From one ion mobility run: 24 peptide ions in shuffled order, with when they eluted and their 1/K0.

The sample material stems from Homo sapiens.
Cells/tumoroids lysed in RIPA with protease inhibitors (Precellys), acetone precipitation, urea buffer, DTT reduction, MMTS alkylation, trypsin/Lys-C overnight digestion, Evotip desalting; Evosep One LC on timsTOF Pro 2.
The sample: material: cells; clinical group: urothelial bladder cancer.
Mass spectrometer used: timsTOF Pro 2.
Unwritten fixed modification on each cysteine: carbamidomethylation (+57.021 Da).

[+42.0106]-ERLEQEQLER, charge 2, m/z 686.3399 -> 1/K0 0.920, RT 11.9 min
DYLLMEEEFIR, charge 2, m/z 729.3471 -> 1/K0 0.970, RT 39.7 min
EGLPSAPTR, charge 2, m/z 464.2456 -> 1/K0 0.765, RT 12.4 min
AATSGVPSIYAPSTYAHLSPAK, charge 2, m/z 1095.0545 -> 1/K0 1.239, RT 27.6 min
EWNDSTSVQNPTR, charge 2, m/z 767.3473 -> 1/K0 0.974, RT 14.3 min
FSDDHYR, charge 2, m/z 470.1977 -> 1/K0 0.784, RT 7.2 min
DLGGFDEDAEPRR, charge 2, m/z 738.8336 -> 1/K0 0.959, RT 17.7 min
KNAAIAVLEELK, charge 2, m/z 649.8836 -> 1/K0 0.944, RT 31.7 min
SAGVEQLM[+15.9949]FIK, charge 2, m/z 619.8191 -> 1/K0 0.920, RT 29.7 min
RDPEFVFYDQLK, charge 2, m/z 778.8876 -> 1/K0 1.010, RT 30.1 min
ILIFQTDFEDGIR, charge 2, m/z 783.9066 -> 1/K0 1.058, RT 39.0 min
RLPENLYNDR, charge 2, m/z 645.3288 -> 1/K0 0.908, RT 15.5 min
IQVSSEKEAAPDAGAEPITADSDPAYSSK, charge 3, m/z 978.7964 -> 1/K0 0.992, RT 19.3 min
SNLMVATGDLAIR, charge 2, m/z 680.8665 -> 1/K0 0.952, RT 30.6 min
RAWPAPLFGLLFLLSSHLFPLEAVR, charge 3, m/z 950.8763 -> 1/K0 1.183, RT 42.4 min
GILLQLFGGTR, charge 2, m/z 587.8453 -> 1/K0 0.876, RT 40.5 min
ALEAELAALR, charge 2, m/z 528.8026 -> 1/K0 0.828, RT 29.6 min
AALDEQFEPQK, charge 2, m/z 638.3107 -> 1/K0 0.891, RT 18.6 min
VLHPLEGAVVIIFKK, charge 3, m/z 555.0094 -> 1/K0 0.845, RT 33.9 min
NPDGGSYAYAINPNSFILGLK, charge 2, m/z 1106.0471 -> 1/K0 1.194, RT 41.1 min
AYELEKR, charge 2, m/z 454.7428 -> 1/K0 0.773, RT 8.1 min
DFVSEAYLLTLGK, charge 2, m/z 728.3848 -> 1/K0 1.010, RT 41.8 min
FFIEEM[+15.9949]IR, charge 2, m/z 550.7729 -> 1/K0 0.864, RT 28.4 min
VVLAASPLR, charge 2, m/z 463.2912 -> 1/K0 0.793, RT 22.2 min